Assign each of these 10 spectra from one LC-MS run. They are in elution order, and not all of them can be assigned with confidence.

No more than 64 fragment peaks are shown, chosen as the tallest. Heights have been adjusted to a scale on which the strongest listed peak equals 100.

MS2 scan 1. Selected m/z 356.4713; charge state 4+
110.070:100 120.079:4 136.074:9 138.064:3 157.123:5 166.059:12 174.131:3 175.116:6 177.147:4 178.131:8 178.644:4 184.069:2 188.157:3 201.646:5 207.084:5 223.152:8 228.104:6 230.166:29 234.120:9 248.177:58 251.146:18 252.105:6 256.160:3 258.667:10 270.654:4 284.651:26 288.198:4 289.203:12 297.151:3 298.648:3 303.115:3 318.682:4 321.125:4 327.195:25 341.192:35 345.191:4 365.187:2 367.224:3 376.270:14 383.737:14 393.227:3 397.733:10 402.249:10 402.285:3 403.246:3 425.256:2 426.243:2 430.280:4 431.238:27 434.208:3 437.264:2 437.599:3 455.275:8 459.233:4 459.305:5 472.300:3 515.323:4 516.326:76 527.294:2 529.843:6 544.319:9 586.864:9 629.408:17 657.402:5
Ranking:
* [TMT6plex]-LHNSLIGT[Dehydrated]K[TMT6plex] (prob. 90%)
Formula: C59[13C]8H113N15[15N]2O16
Calculated monoisotopic mass: 1421.8760 Da
Share of listed intensity explained: 42%
Precursor neutral mass: 1421.856 Da
Peaks accounted for: 110.070: Imm-H | 516.326: y3 | 341.192: b4^2+ | 230.166: tag ion | 629.408: y4 | 376.270: y1 | 397.733: b5^2+ | 258.667: y3^2+ | 459.305: y2

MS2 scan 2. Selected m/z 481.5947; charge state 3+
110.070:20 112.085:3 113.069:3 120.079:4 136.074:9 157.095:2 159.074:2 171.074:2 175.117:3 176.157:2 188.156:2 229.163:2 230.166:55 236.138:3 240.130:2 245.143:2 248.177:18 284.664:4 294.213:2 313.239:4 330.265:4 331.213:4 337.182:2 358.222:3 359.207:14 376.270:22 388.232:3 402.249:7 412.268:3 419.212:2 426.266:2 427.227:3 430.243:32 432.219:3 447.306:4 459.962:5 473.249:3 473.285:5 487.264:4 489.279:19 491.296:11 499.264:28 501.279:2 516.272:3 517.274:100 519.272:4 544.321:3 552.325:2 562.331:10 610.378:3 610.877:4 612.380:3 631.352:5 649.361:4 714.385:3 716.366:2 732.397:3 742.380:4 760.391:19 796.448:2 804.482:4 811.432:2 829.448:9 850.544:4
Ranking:
* [TMT6plex]-EASPPT[Dehydrated]SADK[TMT6plex] (prob. 60%)
* [TMT6plex]-EASPPTS[Dehydrated]ADK[TMT6plex] (prob. 30%)
These differ only in where the modification sits.
Precursor neutral mass: 1441.762 Da
Peaks accounted for (first sequence): 517.274: b3 | 230.166: tag ion | 430.243: b2 | 499.264: b3-18 | 376.270: y1 | 489.279: a3 | 359.207: b1 | 491.296: y2 | 562.331: y3 | 829.448: y6 | 402.249: a2 | 473.285: y2-18 | 631.352: y4-18 | 649.361: y4 | 331.213: a1 | 544.321: y3-18 | 714.385: y5-18 | 732.397: y5 | 159.074: AS internal | 811.432: y6-18 | 171.074: T[Dehydrated]S internal

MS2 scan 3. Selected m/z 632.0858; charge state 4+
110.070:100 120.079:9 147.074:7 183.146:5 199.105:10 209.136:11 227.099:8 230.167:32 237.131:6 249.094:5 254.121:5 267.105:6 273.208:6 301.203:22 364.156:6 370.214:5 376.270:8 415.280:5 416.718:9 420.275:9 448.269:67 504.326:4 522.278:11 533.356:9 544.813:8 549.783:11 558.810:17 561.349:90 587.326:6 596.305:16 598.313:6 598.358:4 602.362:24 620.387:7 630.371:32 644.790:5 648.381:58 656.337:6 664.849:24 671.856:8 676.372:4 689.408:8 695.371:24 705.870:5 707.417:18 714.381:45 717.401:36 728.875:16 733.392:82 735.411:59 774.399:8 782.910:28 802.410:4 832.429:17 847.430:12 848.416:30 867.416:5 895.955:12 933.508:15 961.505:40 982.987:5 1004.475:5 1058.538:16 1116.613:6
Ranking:
* [TMT6plex]-AFLSSPEHVNRPIN[Deamidated]GN[Deamidated]GK[TMT6plex]Q (prob. 95%)
Formula: C105[13C]8H179N29[15N]2O34
Calculated monoisotopic mass: 2524.3440 Da
Share of listed intensity explained: 82%
Precursor neutral mass: 2524.314 Da
Peaks accounted for: 110.070: Imm-H | 561.349: b3 | 733.392: y5 | 448.269: b2 | 735.411: b5 | 648.381: b4 | 714.381: y11^2+ | 961.505: b7 | 717.401: b5-18 | 230.167: tag ion | 630.371: b4-18 | 848.416: y6 | 782.910: b12^2+ | 664.849: y10^2+ | 301.203: b1 | 707.417: a5 | 933.508: a7 | 895.955: y14^2+ | 847.430: y13^2+ | 209.136: HV-28 internal | 549.783: b8^2+ | 522.278: b12^3+ | 199.105: PE-28 internal | 420.275: a2 | 533.356: a3 | 120.079: Imm-F | 227.099: PE internal | 774.399: b12-17^2+ | 620.387: a4 | 147.074: y1 | 364.156: PEH internal | 656.337: b10^2+ | 587.326: GN[Deamidated]GK[TMT6plex] internal | 237.131: HV internal | 273.208: a1 | 598.313: b14^3+ | 267.105: EH internal | 982.987: b16^2+ | 370.214: VNR internal | 705.870: y11-17^2+ | 415.280: GK[TMT6plex] internal | 249.094: EH-18 internal | 676.372: y4 | 504.326: y2

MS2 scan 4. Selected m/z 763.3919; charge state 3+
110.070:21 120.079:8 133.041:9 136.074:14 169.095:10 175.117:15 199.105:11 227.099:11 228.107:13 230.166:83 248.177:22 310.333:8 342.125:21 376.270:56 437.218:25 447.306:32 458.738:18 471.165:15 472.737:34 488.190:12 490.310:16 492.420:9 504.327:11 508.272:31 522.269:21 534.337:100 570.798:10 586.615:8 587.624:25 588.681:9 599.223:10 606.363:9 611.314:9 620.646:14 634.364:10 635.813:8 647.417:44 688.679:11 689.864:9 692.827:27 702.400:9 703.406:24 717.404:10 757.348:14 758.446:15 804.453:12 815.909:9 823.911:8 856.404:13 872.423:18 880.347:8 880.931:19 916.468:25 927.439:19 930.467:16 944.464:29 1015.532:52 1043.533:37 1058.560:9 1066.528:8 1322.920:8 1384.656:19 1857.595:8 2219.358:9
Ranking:
* [TMT6plex]-WRN[Deamidated]GEAVPEDEQISAK[TMT6plex] (prob. 95%)
Formula: C94[13C]8H160N24[15N]2O33
Calculated monoisotopic mass: 2287.1850 Da
Share of listed intensity explained: 59%
Precursor neutral mass: 2287.154 Da
Peaks accounted for: 534.337: y3 | 230.166: tag ion | 376.270: y1 | 1015.532: a7 | 647.417: y4 | 1043.533: b7 | 472.737: b6^2+ | 447.306: y2 | 944.464: b6 | 692.827: b10^2+ | 916.468: a6 | 437.218: b5^2+ | 522.269: b7^2+ | 342.125: PED internal | 927.439: b6-17 | 1384.656: b10 | 758.446: y5-17 | 471.165: PEDE internal | 757.348: b11^2+ | 856.404: b5-17 | 199.105: PE-28 internal | 227.099: PE internal | 570.798: b8^2+ | 599.223: PEDEQ internal

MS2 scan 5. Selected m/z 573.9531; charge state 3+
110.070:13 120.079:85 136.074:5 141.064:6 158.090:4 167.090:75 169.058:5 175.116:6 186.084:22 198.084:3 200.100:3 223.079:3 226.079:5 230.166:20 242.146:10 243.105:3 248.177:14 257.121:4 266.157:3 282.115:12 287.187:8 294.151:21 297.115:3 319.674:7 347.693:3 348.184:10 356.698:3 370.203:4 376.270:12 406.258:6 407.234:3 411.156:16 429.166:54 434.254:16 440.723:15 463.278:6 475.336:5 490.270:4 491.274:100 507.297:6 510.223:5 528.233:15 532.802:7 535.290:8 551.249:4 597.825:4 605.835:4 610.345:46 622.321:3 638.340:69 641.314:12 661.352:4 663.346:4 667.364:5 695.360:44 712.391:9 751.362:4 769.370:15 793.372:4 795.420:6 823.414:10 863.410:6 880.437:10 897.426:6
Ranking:
* [TMT6plex]-GFGFGQGAGALVH[Carbamidomethyl]SE (prob. 75%)
Precursor neutral mass: 1718.837 Da
Peaks accounted for: 491.274: b3 | 120.079: Imm-F | 638.340: b4 | 429.166: y3 | 610.345: a4 | 695.360: b5 | 186.084: GQ internal | 294.151: VH[Carbamidomethyl] internal | 230.166: tag ion | 434.254: b2 | 411.156: y3-18 | 769.370: y7 | 528.233: y4 | 110.070: Imm-H | 641.314: y5 | 282.115: H[Carbamidomethyl]S internal | 242.146: GAL internal | 880.437: b7 | 823.414: b6 | 287.187: b1 | 795.420: a6 | 863.410: b7-17 | 897.426: y9 | 463.278: a3 | 406.258: a2 | 667.364: a5 | 510.223: y4-18 | 751.362: y7-18 | 257.121: QGA internal | 158.090: GQ-28 internal | 200.100: AGA internal | 407.234: LVH[Carbamidomethyl] internal | 243.105: GQG internal | 266.157: VH[Carbamidomethyl]-28 internal

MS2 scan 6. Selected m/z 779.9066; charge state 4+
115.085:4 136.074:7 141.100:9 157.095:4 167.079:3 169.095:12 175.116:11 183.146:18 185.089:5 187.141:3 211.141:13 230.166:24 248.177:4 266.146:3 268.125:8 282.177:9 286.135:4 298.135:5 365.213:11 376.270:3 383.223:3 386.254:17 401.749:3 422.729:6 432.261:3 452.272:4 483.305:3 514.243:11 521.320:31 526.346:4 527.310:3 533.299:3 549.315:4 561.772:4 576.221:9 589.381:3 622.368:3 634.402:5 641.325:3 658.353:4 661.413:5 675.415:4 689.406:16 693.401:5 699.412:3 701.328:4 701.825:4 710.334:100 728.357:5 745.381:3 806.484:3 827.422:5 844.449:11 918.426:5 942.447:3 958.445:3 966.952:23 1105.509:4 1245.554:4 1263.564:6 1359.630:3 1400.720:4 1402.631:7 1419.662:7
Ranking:
* YK[TMT6plex]PAPLATLPSTLDPAEYDVSPETRR (prob. 90%)
Formula: C137[13C]4H223N34[15N]O44
Calculated monoisotopic mass: 3115.6393 Da
Share of listed intensity explained: 81%
Precursor neutral mass: 3115.597 Da
Peaks accounted for: 710.334: y12^2+ | 521.320: b2 | 230.166: tag ion | 966.952: y17^2+ | 183.146: PL-28 internal | 689.406: b4 | 211.141: PL internal | 169.095: PA internal | 175.116: y1 | 844.449: y7 | 514.243: PSTLD internal | 282.177: APL internal | 141.100: PA-28 internal | 576.221: PAEYD internal | 268.125: PST-18 internal | 136.074: Imm-Y | 1402.631: y12-17 | 1419.662: y12 | 422.729: y7^2+ | 918.426: y16^2+ | 298.135: PAE internal | 661.413: a4 | 185.089: PS internal | 728.357: y6-17 | 827.422: y7-17 | 561.772: y9^2+ | 701.825: y12-17^2+ | 526.346: K[TMT6plex]PA internal | 1105.509: y9-17 | 286.135: PST internal | 701.328: y12-18^2+ | 658.353: y5 | 157.095: PS-28 internal | 432.261: y3 | 167.079: PS-18 internal | 641.325: y5-17 | 383.223: PLAT internal | 942.447: y8-17 | 958.445: y17-17^2+ | 745.381: y6 | 266.146: PAP internal | 527.310: b8-18^2+

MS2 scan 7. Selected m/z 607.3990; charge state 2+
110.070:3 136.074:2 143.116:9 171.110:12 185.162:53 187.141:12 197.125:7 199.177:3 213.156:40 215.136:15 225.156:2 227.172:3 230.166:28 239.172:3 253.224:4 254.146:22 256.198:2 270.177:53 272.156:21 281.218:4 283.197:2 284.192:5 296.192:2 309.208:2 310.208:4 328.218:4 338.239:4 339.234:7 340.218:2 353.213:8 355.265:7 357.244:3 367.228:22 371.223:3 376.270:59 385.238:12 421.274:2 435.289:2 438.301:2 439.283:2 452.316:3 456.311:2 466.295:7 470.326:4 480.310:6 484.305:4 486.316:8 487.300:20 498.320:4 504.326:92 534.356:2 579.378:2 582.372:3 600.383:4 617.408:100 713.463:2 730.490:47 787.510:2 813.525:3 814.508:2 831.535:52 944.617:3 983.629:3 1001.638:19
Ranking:
* VLGLTLLQK[TMT6plex] (prob. 99%)
Formula: C54[13C]4H105N12[15N]O14
Calculated monoisotopic mass: 1212.8008 Da
Share of listed intensity explained: 86%
Precursor neutral mass: 1212.783 Da
Peaks accounted for: 617.408: y3 | 504.326: y2 | 376.270: y1 | 270.177: b3 | 185.162: a2 | 831.535: y5 | 730.490: y4 | 213.156: b2 | 230.166: tag ion | 254.146: GLT-18 internal | 272.156: GLT internal | 487.300: y2-17 | 1001.638: y7 | 215.136: LT internal | 385.238: LGLT internal | 171.110: LG internal | 187.141: LT-28 internal | 143.116: LG-28 internal | 486.316: y2-18 | 466.295: b5-18 | 197.125: LT-18 internal | 284.192: LGL internal | 310.208: LTL-18 internal | 484.305: b5 | 328.218: LTL internal | 600.383: y3-17 | 199.177: LL-28 internal | 944.617: y6 | 227.172: LL internal | 813.525: y5-18 | 983.629: y7-18 | 814.508: y5-17 | 456.311: a5 | 713.463: y4-17 | 579.378: b6-18

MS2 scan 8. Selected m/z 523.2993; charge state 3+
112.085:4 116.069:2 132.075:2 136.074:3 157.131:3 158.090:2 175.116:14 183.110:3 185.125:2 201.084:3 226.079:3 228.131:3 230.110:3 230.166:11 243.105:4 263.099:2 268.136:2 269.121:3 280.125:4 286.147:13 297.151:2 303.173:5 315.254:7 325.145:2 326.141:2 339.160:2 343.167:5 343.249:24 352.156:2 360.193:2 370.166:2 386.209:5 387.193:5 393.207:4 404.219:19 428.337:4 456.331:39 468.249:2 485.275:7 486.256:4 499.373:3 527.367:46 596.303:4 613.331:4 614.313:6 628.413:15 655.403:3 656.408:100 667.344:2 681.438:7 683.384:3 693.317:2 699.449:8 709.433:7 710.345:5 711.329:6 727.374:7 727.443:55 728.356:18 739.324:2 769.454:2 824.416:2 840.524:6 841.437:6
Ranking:
* [TMT6plex]-LLAEALNQVTQ[Ammonia-loss]R (prob. 40%)
* [TMT6plex]-LLAEALNQ[Ammonia-loss]VTQR (prob. 25%)
* [TMT6plex]-LLAEALN[Ammonia-loss]QVTQR (prob. 5%)
These differ only in where the modification sits.
Precursor neutral mass: 1566.876 Da
Peaks accounted for (first sequence): 656.408: b4 | 727.443: b5 | 527.367: b3 | 456.331: b2 | 343.249: b1 | 728.356: y6 | 628.413: a4 | 175.116: y1 | 286.147: y2 | 230.166: tag ion | 699.449: a5 | 315.254: a1 | 709.433: b5-18 | 841.437: y7 | 711.329: y6-17 | 840.524: b6 | 614.313: y5 | 387.193: y3 | 710.345: y6-18 | 596.303: y5-18 | 428.337: a2 | 243.105: NQ internal | 112.085: Imm-R-17 | 486.256: y4 | 499.373: a3 | 157.131: LA-28 internal | 269.121: y2-17 | 201.084: AE internal | 228.131: LN internal | 158.090: y1-17 | 268.136: y2-18 | 824.416: y7-17 | 185.125: LA internal | 370.166: y3-17 | 468.249: y4-18

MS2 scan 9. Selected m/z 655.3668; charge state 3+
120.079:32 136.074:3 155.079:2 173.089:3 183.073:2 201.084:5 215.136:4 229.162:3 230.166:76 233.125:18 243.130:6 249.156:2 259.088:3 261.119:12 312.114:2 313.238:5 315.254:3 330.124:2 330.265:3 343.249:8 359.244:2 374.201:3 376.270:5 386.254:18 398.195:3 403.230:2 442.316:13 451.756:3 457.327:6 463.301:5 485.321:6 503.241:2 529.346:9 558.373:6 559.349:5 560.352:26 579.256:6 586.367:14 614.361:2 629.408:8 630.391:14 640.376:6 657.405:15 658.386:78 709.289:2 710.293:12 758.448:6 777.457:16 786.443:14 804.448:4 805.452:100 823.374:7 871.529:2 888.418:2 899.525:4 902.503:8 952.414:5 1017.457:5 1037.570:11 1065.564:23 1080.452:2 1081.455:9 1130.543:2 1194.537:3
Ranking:
* [TMT6plex]-LVSEFPYIEAE[Dehydrated]VK[TMT6plex] (prob. 55%)
Precursor neutral mass: 1963.079 Da
Peaks accounted for: 805.452: b5 | 658.386: b4 | 230.166: tag ion | 120.079: Imm-F | 1065.564: b7 | 233.125: PY-28 internal | 777.457: a5 | 657.405: y4 | 586.367: y3 | 786.443: y5 | 630.391: a4 | 442.316: b2 | 261.119: PY internal | 1037.570: a7 | 529.346: b3 | 902.503: b6 | 343.249: b1 | 640.376: b4-18 | 243.130: IE internal | 457.327: y2-18 | 376.270: y1 | 201.084: EA internal | 899.525: y6 | 215.136: IE-28 internal | 173.089: EA-28 internal | 315.254: a1 | 136.074: Imm-Y | 374.201: PYI internal | 359.244: y1-17 | 503.241: PYIE internal | 155.079: AE[Dehydrated]-28 internal | 312.114: EAE[Dehydrated] internal | 183.073: AE[Dehydrated] internal

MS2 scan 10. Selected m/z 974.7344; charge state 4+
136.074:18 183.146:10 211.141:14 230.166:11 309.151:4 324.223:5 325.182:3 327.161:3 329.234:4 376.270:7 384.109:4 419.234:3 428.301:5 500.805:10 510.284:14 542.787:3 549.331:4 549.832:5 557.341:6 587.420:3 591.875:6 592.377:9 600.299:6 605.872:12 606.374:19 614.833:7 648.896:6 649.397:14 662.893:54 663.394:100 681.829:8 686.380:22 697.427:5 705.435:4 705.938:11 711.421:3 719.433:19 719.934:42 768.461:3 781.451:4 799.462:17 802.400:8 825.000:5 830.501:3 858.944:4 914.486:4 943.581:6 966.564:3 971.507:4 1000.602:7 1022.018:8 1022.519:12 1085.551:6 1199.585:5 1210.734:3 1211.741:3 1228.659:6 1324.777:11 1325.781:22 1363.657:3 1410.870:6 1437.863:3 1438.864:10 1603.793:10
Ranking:
* [TMT6plex]-VVEEIN[Deamidated]GNNYVYIDPTQLPYDHK[TMT6plex]WEFPR at M+1 (prob. 80%)
* [TMT6plex]-VVEEIN[Deamidated]GNNYVYIDPTQ[Deamidated]LPYDHK[TMT6plex]WEFPR (prob. 10%)
Either deamidation, or the instrument picked a heavier isotope.
Precursor neutral mass: 3894.908 Da (M+1 peak)
Peaks accounted for (first sequence): 686.380: b4 | 136.074: Imm-Y | 799.462: b5 | 1022.519: y14^2+ 13C | 230.166: tag ion | 1603.793: y10 | 1022.018: y14^2+ | 802.400: y10^2+ | 614.833: y7^2+ | 1228.659: y7 | 557.341: b3 | 1085.551: b8 | 428.301: b2 | 1199.585: b9 | 914.486: b6 | 971.507: b7 | 781.451: b5-18 | 309.151: PTQ-18 internal | 858.944: y11^2+ | 329.234: b1 | 419.234: y3 | 327.161: PTQ internal

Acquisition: The sample derives from Mus musculus. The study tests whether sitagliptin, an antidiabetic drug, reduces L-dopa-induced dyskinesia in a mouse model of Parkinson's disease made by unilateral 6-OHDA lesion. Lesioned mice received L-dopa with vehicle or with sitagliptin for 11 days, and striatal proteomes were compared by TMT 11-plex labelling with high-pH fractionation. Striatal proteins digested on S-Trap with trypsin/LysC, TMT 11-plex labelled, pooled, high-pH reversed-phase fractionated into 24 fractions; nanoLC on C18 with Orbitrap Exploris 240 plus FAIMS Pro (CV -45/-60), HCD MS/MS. Sample conditions: run type: fraction series; material: striatum; mixed conditions: vehicle + L-dopa and sitagliptin + L-dopa; fraction: fraction 01. For digestion, trypsin was used. Instrument and fragmentation method: Orbitrap Exploris 240, HCD.